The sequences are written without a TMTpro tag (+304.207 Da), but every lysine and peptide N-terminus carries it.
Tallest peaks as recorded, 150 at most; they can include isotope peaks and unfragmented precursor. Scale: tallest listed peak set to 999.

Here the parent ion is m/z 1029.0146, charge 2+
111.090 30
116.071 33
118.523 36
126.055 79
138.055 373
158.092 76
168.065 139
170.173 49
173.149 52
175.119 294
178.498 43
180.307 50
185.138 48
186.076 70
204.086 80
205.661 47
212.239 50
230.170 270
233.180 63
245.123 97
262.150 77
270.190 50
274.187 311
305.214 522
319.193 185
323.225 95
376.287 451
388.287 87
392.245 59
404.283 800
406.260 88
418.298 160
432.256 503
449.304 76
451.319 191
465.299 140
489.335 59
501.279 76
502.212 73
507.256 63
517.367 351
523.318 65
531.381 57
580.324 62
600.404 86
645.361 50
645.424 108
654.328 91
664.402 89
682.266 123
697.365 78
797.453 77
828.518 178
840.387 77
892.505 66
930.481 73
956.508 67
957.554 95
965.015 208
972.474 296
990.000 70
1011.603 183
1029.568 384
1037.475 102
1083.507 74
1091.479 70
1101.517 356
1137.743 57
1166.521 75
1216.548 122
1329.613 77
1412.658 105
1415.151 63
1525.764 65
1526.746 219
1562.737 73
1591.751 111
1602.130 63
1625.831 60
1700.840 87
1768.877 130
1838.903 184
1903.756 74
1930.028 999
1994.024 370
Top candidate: VLM[+15.9949]LDEPTSGM[+15.9949]DAVSR
Probability: 0.90
Elemental formula: C79[13C]7H146N20[15N]2O31S2 | Error: +0.2 ppm | Bond coverage: 7 of 15 | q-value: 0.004 | Observed mass: 2056.015 Da
Marked peaks: y1-NH3 = 158.092 | y1 = 175.119 | y2-NH3 = 245.123 | y2 = 262.150 | cleaved tag = 305.214 | a1 = 376.287 | b1 = 404.283 | y4 = 432.256 | b2 = 517.367 | b3-CH4SO = 600.404 | b3 = 664.402 | b5-CH4SO = 828.518 | b5 = 892.505 | b6-CH4SO = 957.554 | y10-CH4SO = 972.474 | y11-CH4SO = 1101.517 | y12-CH4SO = 1216.548

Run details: The sample was taken from Mus musculus. Experimental condition: strain: C57BL/6J; genotype: wild type; mixed in run: ages 6, 15, 24 and 30 months. Peptides were generated by digestion with trypsin. Measurements were performed with Orbitrap Fusion Lumos as the instrument.